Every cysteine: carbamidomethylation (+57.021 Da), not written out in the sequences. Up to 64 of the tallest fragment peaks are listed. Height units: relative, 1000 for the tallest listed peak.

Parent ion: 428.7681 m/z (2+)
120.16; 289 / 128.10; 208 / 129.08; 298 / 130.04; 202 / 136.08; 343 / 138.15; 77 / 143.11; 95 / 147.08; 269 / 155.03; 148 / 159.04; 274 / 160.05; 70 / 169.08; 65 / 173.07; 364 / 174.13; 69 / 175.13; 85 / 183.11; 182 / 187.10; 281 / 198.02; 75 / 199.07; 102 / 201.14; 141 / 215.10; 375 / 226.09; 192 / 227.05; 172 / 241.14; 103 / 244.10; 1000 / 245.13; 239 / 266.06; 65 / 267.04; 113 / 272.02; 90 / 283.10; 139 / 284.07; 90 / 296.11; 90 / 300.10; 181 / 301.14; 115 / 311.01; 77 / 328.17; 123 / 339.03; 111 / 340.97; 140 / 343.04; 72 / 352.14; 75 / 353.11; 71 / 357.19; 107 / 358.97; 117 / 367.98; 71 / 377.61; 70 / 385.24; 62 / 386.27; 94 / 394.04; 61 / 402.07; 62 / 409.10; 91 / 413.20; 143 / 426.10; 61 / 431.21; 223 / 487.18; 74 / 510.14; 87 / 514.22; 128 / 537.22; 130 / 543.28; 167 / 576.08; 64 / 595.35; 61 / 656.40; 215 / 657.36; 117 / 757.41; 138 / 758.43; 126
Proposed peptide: VTLIWPK
Estimated confidence: confident, 99%
PTMs: none
Molecular formula: C43H69N9O9
Error: -0.2 ppm
Explained intensity: 37%
Backbone bonds with an ion: 5 of 6
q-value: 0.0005
Protein: Glycosyl transferase, family 2 (Tery_3433, Q10YZ8)
Organism: Trichodesmium erythraeum
Measured neutral mass: 855.522 Da
Residues whose order the peaks leave open: I4-W5
Peak annotations:
120.16; 289 [unknown] / 128.10; 208 [unknown] / 129.08; 298 [y1-H2O] / 130.04; 202 [unknown] / 136.08; 343 [unknown] / 138.15; 77 [unknown] / 143.11; 95 [unknown] / 147.08; 269 [y1] / 155.03; 148 [unknown] / 159.04; 274 [immonium W] / 160.05; 70 [unknown] / 169.08; 65 [unknown] / 173.07; 364 [a2] / 174.13; 69 [unknown] / 175.13; 85 [unknown] / 183.11; 182 [b2-H2O] / 187.10; 281 [unknown] / 198.02; 75 [unknown] / 199.07; 102 [unknown] / 201.14; 141 [b2] / 215.10; 375 [unknown] / 226.09; 192 [y2-H2O] / 227.05; 172 [unknown] / 241.14; 103 [unknown] / 244.10; 1000 [y2] / 245.13; 239 [unknown] / 266.06; 65 [unknown] / 267.04; 113 [unknown] / 272.02; 90 [unknown] / 283.10; 139 [unknown] / 284.07; 90 [unknown] / 296.11; 90 [b3-H2O] / 300.10; 181 [unknown] / 301.14; 115 [unknown] / 311.01; 77 [unknown] / 328.17; 123 [unknown] / 339.03; 111 [unknown] / 340.97; 140 [unknown] / 343.04; 72 [unknown] / 352.14; 75 [unknown] / 353.11; 71 [unknown] / 357.19; 107 [unknown] / 358.97; 117 [unknown] / 367.98; 71 [unknown] / 377.61; 70 [unknown] / 385.24; 62 [unknown] / 386.27; 94 [unknown] / 394.04; 61 [unknown] / 402.07; 62 [unknown] / 409.10; 91 [unknown] / 413.20; 143 [y3-NH3] / 426.10; 61 [unknown] / 431.21; 223 [unknown] / 487.18; 74 [unknown] / 510.14; 87 [unknown] / 514.22; 128 [unknown] / 537.22; 130 [unknown] / 543.28; 167 [y4] / 576.08; 64 [unknown] / 595.35; 61 [b5-H2O] / 656.40; 215 [y5] / 657.36; 117 [y5 isotope] / 757.41; 138 [y6] / 758.43; 126 [unknown]

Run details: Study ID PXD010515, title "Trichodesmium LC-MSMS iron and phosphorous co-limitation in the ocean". This sample is of Trichodesmium erythraeum IMS101 origin. Recorded for this sample: strain: IMS101. Proteins were cut into peptides with trypsin. Mass spectrometer: Orbitrap Fusion. The fragment scans are low resolution (about ±0.5 m/z).